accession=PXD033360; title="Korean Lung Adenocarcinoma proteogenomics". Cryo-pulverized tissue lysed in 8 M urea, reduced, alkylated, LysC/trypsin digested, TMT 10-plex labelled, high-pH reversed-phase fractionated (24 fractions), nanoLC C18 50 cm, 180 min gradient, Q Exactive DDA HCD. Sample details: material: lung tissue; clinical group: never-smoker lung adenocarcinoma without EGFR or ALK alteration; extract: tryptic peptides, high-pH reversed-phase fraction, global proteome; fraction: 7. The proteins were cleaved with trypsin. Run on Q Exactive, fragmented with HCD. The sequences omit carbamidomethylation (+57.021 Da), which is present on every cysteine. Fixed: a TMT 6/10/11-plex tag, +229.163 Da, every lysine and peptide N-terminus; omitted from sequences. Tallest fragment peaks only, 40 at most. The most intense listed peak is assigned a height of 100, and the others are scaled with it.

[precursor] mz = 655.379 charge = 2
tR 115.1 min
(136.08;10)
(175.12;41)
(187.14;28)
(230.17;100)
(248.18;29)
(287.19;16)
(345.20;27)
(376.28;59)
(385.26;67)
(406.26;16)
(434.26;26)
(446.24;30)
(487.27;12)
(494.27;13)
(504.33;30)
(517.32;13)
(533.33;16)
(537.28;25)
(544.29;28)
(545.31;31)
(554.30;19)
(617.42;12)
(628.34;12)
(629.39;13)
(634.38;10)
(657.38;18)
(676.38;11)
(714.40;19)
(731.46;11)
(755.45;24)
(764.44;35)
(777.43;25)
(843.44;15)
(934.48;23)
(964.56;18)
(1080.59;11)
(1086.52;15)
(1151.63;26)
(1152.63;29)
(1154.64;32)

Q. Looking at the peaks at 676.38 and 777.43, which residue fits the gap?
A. Peak-to-peak difference 101.05; matches threonine (T), residue mass 101.05.

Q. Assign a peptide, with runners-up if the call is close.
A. GFVTGGADK
P(correct): 0.99

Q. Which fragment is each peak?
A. 376.28 y1 | 676.38 y5 | 777.43 y6 | 287.19 b1 | 434.26 b2 | 533.33 b3 | 634.38 b4 | 934.48 b8 | 545.31 y3-NH3 | 406.26 a2 | 230.17 intact tag

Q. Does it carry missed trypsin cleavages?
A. Missed sites: 0.

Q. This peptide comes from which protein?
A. WD repeat-containing protein 3 (WDR3, Q9UNX4), residues 510 to 518.

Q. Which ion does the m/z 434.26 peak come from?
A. m/z 434.26 represents b2, namely the first 2 residues (GF), charge 1+.

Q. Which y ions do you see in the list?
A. y1, y5 and y6.